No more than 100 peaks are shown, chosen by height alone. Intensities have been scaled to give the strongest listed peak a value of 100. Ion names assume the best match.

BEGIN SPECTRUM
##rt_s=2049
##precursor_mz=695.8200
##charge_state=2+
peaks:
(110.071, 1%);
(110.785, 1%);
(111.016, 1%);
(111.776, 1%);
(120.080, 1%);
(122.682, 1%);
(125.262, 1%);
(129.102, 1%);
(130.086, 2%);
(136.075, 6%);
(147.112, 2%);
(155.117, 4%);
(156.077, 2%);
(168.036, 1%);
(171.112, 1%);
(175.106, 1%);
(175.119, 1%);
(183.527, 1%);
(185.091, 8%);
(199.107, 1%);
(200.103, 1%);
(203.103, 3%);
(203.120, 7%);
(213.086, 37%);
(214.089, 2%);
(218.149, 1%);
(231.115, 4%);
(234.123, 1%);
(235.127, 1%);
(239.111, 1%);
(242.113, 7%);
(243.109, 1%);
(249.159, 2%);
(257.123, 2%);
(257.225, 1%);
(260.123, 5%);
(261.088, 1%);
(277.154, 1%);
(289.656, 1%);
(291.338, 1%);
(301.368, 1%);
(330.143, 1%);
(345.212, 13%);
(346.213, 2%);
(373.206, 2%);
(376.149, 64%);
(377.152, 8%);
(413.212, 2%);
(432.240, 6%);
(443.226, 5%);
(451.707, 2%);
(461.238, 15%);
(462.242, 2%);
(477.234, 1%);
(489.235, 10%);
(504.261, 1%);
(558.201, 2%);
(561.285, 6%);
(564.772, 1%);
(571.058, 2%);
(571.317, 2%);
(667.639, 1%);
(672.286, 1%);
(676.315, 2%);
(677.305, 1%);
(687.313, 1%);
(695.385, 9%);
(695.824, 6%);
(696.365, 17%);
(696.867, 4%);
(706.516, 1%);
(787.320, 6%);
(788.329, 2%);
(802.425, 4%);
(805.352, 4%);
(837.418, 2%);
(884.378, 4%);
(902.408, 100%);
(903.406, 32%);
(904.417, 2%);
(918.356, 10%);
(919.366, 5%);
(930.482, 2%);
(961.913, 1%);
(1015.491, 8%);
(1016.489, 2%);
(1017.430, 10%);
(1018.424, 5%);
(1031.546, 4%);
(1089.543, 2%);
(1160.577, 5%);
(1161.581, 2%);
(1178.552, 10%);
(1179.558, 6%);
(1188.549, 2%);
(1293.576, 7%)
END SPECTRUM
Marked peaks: y1 147.112 | y3 345.212 | y4 432.240 | y5 561.285 | y6 676.315 | y7 805.352 | y8 902.408 | y8++ 451.707 | y9 1015.491 | y10 1178.552 | y11 1293.576 | b2 213.086 | b3 376.149 | b4 489.235 | y1-H2O 129.102 | y1-NH3 130.086 | y6-NH3++ 330.143 | a2 185.091 | a4 461.238 | prec-NH3++ 687.313 | prec++ 695.824 | PT-CO internal 171.112 | PT internal 199.107 | YL-CO internal 249.159 | YL internal 277.154 | PEDES internal 558.201 | imm. Y 136.075 | b2 isotope 214.089 | y3 isotope 346.213 | b3 isotope 377.152 | a4 isotope 462.242 | y8 isotope 903.406 | y8 2nd isotope 904.417 | y9 isotope 1016.489 | y10 isotope 1179.558
Peptide call: PDYLPEDESPTK 0.99
Mods: none
Calculated monoisotopic mass: 1389.6300 Da
Mass error: -3.3 ppm
Bonds covered: 10 of 11
Protein: Armadillo repeat-containing protein 1 (ARMC1, Q9NVT9)
Protein positions: 238-249
Organism: Homo sapiens
Observed mass: 1389.625 Da

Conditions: Sample origin: Homo sapiens. Fragmentation: HCD.